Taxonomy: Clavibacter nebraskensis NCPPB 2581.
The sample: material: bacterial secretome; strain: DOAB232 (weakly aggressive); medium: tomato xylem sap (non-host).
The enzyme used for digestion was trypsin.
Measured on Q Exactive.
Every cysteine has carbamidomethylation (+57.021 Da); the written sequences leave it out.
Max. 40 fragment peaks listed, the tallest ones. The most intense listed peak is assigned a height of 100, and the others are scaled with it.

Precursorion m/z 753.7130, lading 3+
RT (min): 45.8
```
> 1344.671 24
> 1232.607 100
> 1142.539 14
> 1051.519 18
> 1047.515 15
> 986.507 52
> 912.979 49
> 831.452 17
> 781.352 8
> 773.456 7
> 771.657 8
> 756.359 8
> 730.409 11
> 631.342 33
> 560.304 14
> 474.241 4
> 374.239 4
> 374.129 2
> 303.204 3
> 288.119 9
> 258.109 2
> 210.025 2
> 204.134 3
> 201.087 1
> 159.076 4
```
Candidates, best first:
1) SAEFGALTHIGQSETVAGEAVGK (firm)
PTMs: none | Elemental formula: C97H155N27O35 | Theoretical neutral mass: 2258.1179 Da | Precursor mass error: -0.3 ppm | Intensity explained: 79% | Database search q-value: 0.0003 | Source protein: Sugar ABC transporter, substrate-binding protein (CMN_00748, A0AAI9EIB1) | Protein positions: 135-157 | Organism: Clavibacter nebraskensis | Observed mass: 2258.117 Da | Stretches of unproven order: S1-A2, G5-I10, G11-Q12, S13-E14, G18-E19, G22-K23
Peak assignments:
204.134 → y2
303.204 → y3
374.239 → y4
560.304 → y6
631.342 → y7
730.409 → y8
831.452 → y9
1047.515 → y11
1232.607 → y13
912.979 → y19++
986.507 → y20++
159.076 → b2
288.119 → b3
756.359 → b15-H2O++
201.087 → int. AE
258.109 → int. AGE